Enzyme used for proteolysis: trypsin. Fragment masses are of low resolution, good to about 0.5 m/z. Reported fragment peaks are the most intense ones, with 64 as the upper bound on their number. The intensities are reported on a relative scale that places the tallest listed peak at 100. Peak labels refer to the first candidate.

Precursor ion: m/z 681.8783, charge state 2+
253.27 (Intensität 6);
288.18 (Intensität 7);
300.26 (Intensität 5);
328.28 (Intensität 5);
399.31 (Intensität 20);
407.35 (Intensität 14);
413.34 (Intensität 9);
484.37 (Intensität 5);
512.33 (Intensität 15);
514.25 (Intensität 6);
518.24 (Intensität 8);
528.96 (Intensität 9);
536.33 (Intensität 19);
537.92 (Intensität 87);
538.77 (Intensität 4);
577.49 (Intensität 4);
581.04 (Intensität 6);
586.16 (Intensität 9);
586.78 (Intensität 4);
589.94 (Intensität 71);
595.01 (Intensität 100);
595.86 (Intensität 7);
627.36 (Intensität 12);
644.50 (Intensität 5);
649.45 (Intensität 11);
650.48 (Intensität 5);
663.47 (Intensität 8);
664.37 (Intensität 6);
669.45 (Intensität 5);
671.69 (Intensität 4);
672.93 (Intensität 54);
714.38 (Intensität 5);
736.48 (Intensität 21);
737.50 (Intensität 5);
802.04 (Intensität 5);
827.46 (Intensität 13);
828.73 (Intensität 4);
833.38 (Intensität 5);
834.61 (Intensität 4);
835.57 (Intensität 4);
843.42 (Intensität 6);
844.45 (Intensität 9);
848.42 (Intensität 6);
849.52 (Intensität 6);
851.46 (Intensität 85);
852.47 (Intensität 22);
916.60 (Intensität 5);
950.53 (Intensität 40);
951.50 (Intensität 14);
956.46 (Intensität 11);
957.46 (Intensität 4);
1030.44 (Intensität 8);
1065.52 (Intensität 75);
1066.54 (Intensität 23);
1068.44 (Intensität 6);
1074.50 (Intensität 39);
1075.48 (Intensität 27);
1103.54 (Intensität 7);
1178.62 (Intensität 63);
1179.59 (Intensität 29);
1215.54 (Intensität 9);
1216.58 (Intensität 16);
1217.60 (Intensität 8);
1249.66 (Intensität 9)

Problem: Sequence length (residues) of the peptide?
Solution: It contains 12 residues.

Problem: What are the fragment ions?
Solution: 407.35 y3+; 413.34 b4+; 484.37 a5+; 512.33 b5+; 518.24 y4-H2O+; 536.33 y4+; 589.94 y10++; 627.36 b6+; 649.45 y5+; 650.48 y5+ isotope; 672.93 p-H2O++; 714.38 b7+; 736.48 y6+; 737.50 y6+ isotope; 827.46 b8+; 833.38 y7-H2O+; 851.46 y7+; 852.47 y7+ isotope; 950.53 y8+; 951.50 y8+ isotope; 956.46 b9+; 957.46 b9+ isotope; 1065.52 y9+; 1066.54 y9+ isotope; 1103.54 b10+; 1178.62 y10+; 1179.59 y10+ isotope; 1216.58 b11+; 1217.60 b11+ isotope; 1249.66 y11+

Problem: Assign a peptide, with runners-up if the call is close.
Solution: IAIDVDSLEFLK
Reliability: confident, 99%
Also possible: n/a

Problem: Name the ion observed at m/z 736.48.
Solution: At m/z 736.48 the ion is y6+, which denotes the last 6 residues (SLEFLK), charge 1+.

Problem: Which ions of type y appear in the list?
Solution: y3, y4, y5, y6, y7, y8, y9, y10 and y11.